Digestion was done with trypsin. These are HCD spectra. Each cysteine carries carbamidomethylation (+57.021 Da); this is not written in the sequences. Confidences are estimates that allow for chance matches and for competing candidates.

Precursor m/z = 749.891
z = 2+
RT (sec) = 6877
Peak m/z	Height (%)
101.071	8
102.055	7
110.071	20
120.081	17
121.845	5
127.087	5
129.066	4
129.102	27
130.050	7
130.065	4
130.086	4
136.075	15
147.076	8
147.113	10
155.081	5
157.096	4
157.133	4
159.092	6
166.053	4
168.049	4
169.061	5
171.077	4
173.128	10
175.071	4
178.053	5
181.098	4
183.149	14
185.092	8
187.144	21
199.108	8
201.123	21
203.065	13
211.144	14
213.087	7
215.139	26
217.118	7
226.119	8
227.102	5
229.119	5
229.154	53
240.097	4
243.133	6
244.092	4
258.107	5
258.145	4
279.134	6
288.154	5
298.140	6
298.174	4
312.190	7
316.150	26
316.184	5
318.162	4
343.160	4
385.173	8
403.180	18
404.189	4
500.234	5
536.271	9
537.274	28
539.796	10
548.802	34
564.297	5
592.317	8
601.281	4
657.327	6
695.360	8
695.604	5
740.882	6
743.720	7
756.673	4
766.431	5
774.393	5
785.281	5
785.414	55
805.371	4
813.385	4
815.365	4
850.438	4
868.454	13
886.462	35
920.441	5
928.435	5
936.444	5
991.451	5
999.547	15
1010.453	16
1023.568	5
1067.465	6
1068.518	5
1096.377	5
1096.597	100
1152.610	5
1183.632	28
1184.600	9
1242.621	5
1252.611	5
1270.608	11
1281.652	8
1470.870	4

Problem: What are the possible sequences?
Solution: SDISPLTPRESSPL, 0.99

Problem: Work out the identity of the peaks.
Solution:
- 1096.60: y10
- 785.41: y7
- 229.15: y2
- 886.46: y8
- 548.80: y10++
- 1183.63: y11
- 215.14: internal-LT
- 316.15: b3
- 201.12: internal-IS
- 187.14: internal-LT-CO
- 403.18: b4
- 999.55: y9
- 211.14: y2-H2O
- 203.07: b2
- 868.45: y8-H2O
- 173.13: internal-IS-CO
- 539.80: y10-H2O++
- 385.17: b4-H2O
- 185.09: internal-SP
- 199.11: internal-TP
- 592.32: y11++
- 102.06: immonium E
- 312.19: internal-PLT
- 298.14: b3-H2O
- 740.88: precursor-H2O++
- 288.15: a3
- 500.23: b5
- 1252.61: b12-H2O
- 229.12: internal-DI
- 316.18: y3
- 298.17: y3-H2O
- 157.10: internal-SP-CO
- 175.07: a2
- 181.10: internal-TP-H2O

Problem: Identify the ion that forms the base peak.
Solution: m/z 1096.597, ion y10, the last 10 residues (PLTPRESSPL), charge 1+.

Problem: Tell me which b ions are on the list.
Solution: b2, b3, b4 and b5.